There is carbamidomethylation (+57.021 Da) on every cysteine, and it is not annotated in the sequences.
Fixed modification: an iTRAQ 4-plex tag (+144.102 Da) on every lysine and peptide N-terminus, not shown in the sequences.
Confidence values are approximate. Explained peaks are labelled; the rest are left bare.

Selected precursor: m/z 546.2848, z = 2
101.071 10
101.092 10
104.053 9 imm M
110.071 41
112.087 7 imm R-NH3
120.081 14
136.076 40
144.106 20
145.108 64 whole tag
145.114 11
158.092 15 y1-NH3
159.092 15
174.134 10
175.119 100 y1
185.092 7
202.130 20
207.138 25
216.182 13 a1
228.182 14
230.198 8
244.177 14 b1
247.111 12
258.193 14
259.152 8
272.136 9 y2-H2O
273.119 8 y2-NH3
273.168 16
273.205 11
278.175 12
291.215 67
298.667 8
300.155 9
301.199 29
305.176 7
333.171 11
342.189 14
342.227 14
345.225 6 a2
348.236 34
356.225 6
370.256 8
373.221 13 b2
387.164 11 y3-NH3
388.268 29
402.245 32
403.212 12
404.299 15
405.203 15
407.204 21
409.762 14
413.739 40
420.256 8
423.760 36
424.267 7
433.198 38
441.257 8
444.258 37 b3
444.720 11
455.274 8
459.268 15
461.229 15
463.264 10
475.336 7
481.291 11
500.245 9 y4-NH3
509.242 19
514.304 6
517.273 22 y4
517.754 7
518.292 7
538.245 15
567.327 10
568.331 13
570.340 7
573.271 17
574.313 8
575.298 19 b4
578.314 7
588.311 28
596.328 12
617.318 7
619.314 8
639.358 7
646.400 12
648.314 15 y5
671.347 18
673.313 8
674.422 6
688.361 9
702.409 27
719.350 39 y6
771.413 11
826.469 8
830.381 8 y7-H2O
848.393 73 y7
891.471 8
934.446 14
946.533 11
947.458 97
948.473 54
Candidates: {"VEAMLNDR": 0.98}
Modifications: only the fixed ones | Theoretical neutral mass: 1090.5563 Da | Precursor error: -1.1 ppm | Intensity explained: 27% | Bonds covered: 5 of 7 | Order not shown by the fragments: L5-D7

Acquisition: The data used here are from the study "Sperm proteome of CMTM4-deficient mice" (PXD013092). Organism: Mus musculus. Conditions of this sample: material: sperm; itraq mix: Cmtm4 knockout and wild type. Proteolysis was carried out with trypsin. Measurements were performed with Q Exactive as the instrument.